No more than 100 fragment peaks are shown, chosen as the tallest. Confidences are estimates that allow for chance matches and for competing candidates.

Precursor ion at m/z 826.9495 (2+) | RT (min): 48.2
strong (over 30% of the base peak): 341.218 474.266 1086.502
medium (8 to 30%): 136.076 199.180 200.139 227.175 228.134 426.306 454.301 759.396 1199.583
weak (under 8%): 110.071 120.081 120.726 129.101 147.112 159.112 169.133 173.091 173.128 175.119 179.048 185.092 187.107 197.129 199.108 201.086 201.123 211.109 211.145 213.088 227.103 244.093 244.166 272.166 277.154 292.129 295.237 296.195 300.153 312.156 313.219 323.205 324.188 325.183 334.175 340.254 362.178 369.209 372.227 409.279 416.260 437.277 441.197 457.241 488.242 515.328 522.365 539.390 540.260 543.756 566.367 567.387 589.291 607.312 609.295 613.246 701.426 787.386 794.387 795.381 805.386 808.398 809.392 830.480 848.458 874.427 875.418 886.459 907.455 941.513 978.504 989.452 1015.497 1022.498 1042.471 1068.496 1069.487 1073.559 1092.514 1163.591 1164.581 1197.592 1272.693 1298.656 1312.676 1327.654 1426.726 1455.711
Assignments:
| m/z | ion |
|---|---|
| 175.119 | y1 +R |
| 474.266 | y4 +PTT |
| 589.291 | y5 +D |
| 759.396 | y7 +AV |
| 874.427 | y8 +D |
| 989.452 | y9 +D |
| 1086.502 | y10 +P |
| 543.756 | y10 2+ |
| 1199.583 | y11 +L |
| 1312.676 | y12 +L |
| 1426.726 | y13 +N |
| 227.175 | b2 +IL |
| 341.218 | b3 +N |
| 454.301 | b4 +L |
| 567.387 | b5 +L |
| 457.241 | y4-NH3 |
| 1068.496 | y10-H2O |
| 1069.487 | y10-NH3 |
| 323.205 | b3-H2O |
| 324.188 | b3-NH3 |
| 437.277 | b4-NH3 |
| 199.180 | a2 |
| 313.219 | a3 |
| 426.306 | a4 |
| 539.390 | a5 |
| 185.092 | int PD-CO |
| 199.108 | int PT |
| 200.139 | int LN-CO |
| 211.145 | int LP |
| 213.088 | int PD |
| 228.134 | int LN |
| 312.156 | int VDP |
| 441.197 | int LPDD |
| 613.246 | int PDDAVD |
Best match: ILNLLPDDAVDPTTR
Assignment confidence: very high
Molecular formula: C72H121N19O25
Precursor error: +3.8 ppm
Matched intensity: 68%
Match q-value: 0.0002
Protein's organism: Bos taurus
Residues the ladder does not order: A9-V10, P12-T14
Probably co-isolated: AEVAAPDVEVSLPSVEVDTQAPGAK [z=3] - y1 147.112, b2 201.086, b3 300.153, y9 886.459, y10 1015.497, y13 1298.656

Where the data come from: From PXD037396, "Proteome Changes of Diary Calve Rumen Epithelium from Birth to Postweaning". The sample material stems from Bos taurus. Conditions of this sample: strain: Holstein; material: rumen epithelium. Peptides were produced with trypsin as the protease. The instrument in this experiment was Q Exactive HF; ions were fragmented by HCD.